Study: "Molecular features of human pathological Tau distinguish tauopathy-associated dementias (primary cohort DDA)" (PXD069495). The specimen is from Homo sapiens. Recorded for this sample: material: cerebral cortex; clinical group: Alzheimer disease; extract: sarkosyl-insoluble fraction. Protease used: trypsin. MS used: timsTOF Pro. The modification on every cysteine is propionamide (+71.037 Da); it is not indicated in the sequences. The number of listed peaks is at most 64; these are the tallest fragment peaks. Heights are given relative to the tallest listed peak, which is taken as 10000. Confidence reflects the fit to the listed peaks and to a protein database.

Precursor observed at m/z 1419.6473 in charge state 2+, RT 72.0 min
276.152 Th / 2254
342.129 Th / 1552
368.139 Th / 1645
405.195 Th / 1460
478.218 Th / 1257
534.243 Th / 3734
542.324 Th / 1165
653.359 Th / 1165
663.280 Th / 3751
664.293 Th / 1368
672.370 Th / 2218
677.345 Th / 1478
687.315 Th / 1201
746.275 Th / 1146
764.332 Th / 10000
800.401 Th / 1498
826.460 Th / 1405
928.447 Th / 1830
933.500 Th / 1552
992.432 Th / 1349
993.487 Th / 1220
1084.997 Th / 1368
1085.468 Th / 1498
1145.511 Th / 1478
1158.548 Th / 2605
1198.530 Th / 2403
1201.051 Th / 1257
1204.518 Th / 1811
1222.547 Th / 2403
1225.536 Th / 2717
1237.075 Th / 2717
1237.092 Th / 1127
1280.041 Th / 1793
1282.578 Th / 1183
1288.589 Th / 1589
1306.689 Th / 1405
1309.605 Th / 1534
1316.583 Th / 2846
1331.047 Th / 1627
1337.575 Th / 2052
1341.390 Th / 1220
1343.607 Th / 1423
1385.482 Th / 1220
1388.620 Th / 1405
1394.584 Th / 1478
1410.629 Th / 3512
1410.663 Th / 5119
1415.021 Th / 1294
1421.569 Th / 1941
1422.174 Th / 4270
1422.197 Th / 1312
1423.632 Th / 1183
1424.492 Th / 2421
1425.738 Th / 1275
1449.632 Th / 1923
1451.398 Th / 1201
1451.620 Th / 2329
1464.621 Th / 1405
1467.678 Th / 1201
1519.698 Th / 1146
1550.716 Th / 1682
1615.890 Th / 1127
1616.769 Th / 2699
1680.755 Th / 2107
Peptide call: ETVIVEEQTEETQVTEEVTEEEEK via the M+1 peak
Estimated confidence: 60%
Not ruled out: ETVIVEEQ[Deamidated]TEETQVTEEVTEEEEK, 20%
Source protein: Neurofilament heavy polypeptide (NEFH, P12036) | Organism: Homo sapiens
Annotated peaks, assuming the first: 276.152: y2 +EK, 405.195: y3 +E, 534.243: y4 +E, 663.280: y5 +E, 764.332: y6 +T, 992.432: y8 +EV, 1222.547: y10 +TE, 1449.632: y12 +QV, 1550.716: y13 +T, 542.324: b5, 800.401: b7 +EE, 928.447: b8 +Q, 1158.548: b10 +TE, 1388.620: b12 +ET, 1204.518: y10-18, 653.359: b6-18, 1410.629: prec-17^2+